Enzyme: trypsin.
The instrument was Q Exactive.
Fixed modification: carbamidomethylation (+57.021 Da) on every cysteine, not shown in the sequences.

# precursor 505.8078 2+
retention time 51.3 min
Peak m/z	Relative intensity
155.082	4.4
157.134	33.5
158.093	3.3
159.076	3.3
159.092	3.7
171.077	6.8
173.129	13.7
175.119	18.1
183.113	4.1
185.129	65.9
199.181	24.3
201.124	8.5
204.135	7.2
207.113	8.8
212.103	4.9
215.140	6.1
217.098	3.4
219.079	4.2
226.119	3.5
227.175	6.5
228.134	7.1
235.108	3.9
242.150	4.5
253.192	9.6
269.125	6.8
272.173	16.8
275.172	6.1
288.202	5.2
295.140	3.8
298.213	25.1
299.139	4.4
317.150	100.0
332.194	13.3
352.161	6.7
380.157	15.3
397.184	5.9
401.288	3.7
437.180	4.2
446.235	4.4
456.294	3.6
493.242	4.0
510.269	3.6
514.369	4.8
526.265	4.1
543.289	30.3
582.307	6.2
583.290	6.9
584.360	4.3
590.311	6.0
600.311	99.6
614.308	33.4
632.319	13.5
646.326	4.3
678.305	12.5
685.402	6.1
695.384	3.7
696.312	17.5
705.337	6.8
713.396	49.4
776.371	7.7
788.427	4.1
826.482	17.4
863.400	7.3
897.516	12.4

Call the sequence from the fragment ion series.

The precursor appears at m/z 505.8078 with charge 2+; its neutral mass is 1009.601 Da.

y series, reading in from the C-terminus, initial value water plus a proton (19.018):
y2 204.135: +185.117 = a mass that would fit G + K
y3 275.172: +71.037 = A
y4 332.194: +57.022 = G
y5 446.235: +114.041 = N
y6 543.289: +97.054 = P
y7 600.311: +57.022 = G
y8 713.396: +113.085 = L/I
y9 826.482: +113.086 = L/I
y10 897.516: +71.034 = A
Remaining mass between the last y ion and MH+: 113.09 = L/I

b ladder as read from the N-terminus, with a proton (1.007) as the base:
b2 185.129: +184.122 = a mass that would fit A + L/I
b3 298.213: +113.084 = L/I

Together the steps give LALLGPNGA<185.117>, with each open stretch written as its mass. L stands for leucine or isoleucine, which have the same mass.

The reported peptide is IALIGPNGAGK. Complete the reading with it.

Gap 185.117 -> GK (185.116)
Total: 1009.592 Da calculated, 1009.601 Da from the precursor.

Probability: 0.99
Identified fragments: 204.135 is y2 | 275.172 is y3 | 332.194 is y4 | 446.235 is y5 | 543.289 is y6 | 600.311 is y7 | 713.396 is y8 | 826.482 is y9 | 897.516 is y10 | 185.129 is b2 | 298.213 is b3 | 526.265 is y6-17 | 583.290 is y7-17 | 157.134 is a2 | 155.082 is GP internal | 199.181 is LI-28 internal | 212.103 is PN internal | 227.175 is LI internal | 269.125 is GPN internal | 397.184 is PNGAG internal